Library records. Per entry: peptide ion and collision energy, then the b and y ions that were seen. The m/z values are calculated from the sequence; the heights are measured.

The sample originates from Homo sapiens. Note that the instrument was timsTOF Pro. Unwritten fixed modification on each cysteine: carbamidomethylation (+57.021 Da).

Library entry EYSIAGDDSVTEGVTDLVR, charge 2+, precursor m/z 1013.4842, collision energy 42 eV
1533.739 (216) (y15) | 1462.702 (183) (y14) | 1423.622 (89) (b14) | 1405.681 (423) (y13) | 1290.654 (89) (y12) |
1175.627 (253) (y11) | 1088.595 (52) (y10) | 1037.442 (150) (b10) | 989.526 (540) (y9) | 938.374 (310) (b9) |
888.479 (244) (y8) | 759.436 (451) (y7) | 736.315 (498) (b7) | 621.288 (211) (b6) | 603.346 (441) (y5) |
564.266 (343) (b5) | 502.298 (352) (y4) | 493.229 (1000) (b4) | 387.271 (404) (y3) | 380.145 (681) (b3)

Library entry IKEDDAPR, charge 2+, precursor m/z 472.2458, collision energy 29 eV
830.400 (256) (y7) | 702.305 (934) (y6) | 573.263 (1000) (y5) | 458.236 (669) (y4) | 343.209 (587) (y3)

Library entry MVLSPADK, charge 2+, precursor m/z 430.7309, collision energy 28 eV
729.414 (603) (y7) | 630.346 (603) (y6) | 517.262 (822) (y5) | 431.232 (562) (b4) | 430.230 (1000) (y4) |
333.177 (938) (y3)

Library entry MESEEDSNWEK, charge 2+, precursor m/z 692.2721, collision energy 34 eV
1252.496 (300) (y10) | 1123.454 (640) (y9) | 1036.422 (770) (y8) | 907.379 (670) (y7) | 778.337 (790) (y6) |
721.234 (800) (b6) | 663.310 (460) (y5) | 576.278 (1000) (y4) | 462.235 (600) (y3) | 348.122 (840) (b3)

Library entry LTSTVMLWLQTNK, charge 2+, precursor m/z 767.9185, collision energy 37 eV
1320.698 (291) (y11) | 1233.666 (161) (y10) | 1132.618 (336) (y9) | 1033.550 (263) (y8) | 932.491 (376) (b8) |
902.509 (542) (y7) | 789.425 (1000) (y6) | 746.412 (441) (b7) | 633.328 (285) (b6) | 603.346 (675) (y5) |
502.287 (155) (b5) | 490.262 (842) (y4) | 403.219 (184) (b4) | 362.203 (319) (y3) | 302.171 (331) (b3)

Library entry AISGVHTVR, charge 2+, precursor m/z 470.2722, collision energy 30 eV
868.500 (38) (y8) | 765.425 (50) (b8) | 755.416 (1000) (y7) | 668.384 (96) (y6) | 611.362 (104) (y5) |
512.294 (221) (y4) | 375.235 (106) (y3) | 329.182 (73) (b4) | 274.187 (231) (y2) | 272.160 (93) (b3)

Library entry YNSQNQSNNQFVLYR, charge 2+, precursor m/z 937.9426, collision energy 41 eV
1597.772 (436) (y13) | 1537.703 (64) (b13) | 1510.740 (45) (y12) | 1424.619 (332) (b12) | 1382.681 (195) (y11) |
1268.638 (332) (y10) | 1178.482 (118) (b10) | 1140.580 (1000) (y9) | 1053.548 (304) (y8) | 1050.424 (41) (b9) |
939.505 (273) (y7) | 936.381 (327) (b8) | 825.462 (450) (y6) | 822.338 (373) (b7) | 735.306 (291) (b6) |
697.403 (477) (y5) | 607.247 (477) (b5) | 550.335 (773) (y4) | 493.204 (264) (b4) | 451.266 (682) (y3) |
365.146 (345) (b3) | 338.182 (668) (y2) | 278.114 (345) (b2)

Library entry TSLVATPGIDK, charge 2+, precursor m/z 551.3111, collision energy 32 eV
1000.567 (249) (y10) | 913.535 (311) (y9) | 800.451 (336) (y8) | 701.383 (1000) (y7) | 630.346 (469) (y6) |
573.324 (349) (b6) | 529.298 (423) (y5) | 432.245 (386) (y4) | 375.224 (564) (y3) | 302.171 (419) (b3)

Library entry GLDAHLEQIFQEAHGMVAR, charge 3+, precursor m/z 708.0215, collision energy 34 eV
1145.552 (700) (y10) | 998.484 (323) (y9) | 977.505 (662) (b9) | 976.476 (408) (y17²⁺) | 918.962 (623) (y16²⁺) |
883.444 (646) (y15²⁺) | 870.425 (977) (y8) | 864.421 (539) (b8) | 823.900 (639) (b15²⁺) | 814.914 (554) (y14²⁺) |
758.372 (1000) (y13²⁺) | 741.382 (777) (y7) | 736.362 (769) (b7) | 670.345 (469) (y6) | 629.822 (961) (y11²⁺) |
607.320 (400) (b6) | 573.280 (777) (y10²⁺) | 533.286 (623) (y5) | 494.236 (492) (b5) | 476.265 (292) (y4) |
435.716 (639) (y8²⁺)

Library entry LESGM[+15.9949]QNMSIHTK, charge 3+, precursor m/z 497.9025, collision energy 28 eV
958.477 (558) (y8) | 830.419 (399) (y7) | 776.324 (421) (b7) | 716.376 (975) (y6) | 662.281 (320) (b6) |
625.287 (396) (y11²⁺) | 585.336 (856) (y5) | 581.771 (406) (y10²⁺) | 553.260 (198) (y9²⁺) | 534.223 (86) (b5) |
498.303 (288) (y4) | 387.187 (460) (b4) | 385.219 (1000) (y3) | 248.160 (435) (y2) | 243.134 (212) (b2)